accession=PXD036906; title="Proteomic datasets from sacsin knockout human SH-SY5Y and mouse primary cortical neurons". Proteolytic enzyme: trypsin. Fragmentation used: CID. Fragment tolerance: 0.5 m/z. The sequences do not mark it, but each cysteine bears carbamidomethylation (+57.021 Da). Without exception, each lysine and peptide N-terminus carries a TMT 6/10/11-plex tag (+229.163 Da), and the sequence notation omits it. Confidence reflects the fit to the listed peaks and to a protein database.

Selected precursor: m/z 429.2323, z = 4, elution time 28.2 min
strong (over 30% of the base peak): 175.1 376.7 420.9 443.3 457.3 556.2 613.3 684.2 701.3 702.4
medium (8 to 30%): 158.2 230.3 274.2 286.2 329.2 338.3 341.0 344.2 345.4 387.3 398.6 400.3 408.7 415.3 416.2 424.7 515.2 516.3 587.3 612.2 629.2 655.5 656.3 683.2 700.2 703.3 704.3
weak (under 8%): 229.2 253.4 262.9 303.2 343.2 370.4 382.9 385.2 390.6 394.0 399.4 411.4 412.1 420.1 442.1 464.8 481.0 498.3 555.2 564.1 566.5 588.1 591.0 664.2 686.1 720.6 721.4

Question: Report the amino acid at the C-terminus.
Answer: R, arginine.

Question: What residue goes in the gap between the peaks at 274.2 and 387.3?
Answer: It works out to 113.1, which fits leucine or isoleucine (L/I) (residue mass 113.1).

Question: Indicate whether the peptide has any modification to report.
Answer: None to report.

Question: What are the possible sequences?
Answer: {"DRREPEDAELVR": "secure"}

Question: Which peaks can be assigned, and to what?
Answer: 175.1 y1; 274.2 y2; 329.2 b3 2+; 376.7 b7 3+; 387.3 y3; 416.2 y7 2+; 424.7 p-H2O 4+; 443.3 b9 3+; 457.3 y11 3+; 464.8 y8 2+; 516.3 y4; 587.3 y5; 655.5 b9-H2O 2+

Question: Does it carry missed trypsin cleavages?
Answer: The enzyme failed to cut after R2 and R3, giving a count of 2.

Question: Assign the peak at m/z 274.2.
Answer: The identity of the m/z 274.2 peak is y2: the last 2 residues (VR), charge 1+.

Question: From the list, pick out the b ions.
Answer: b3, b7 and b9.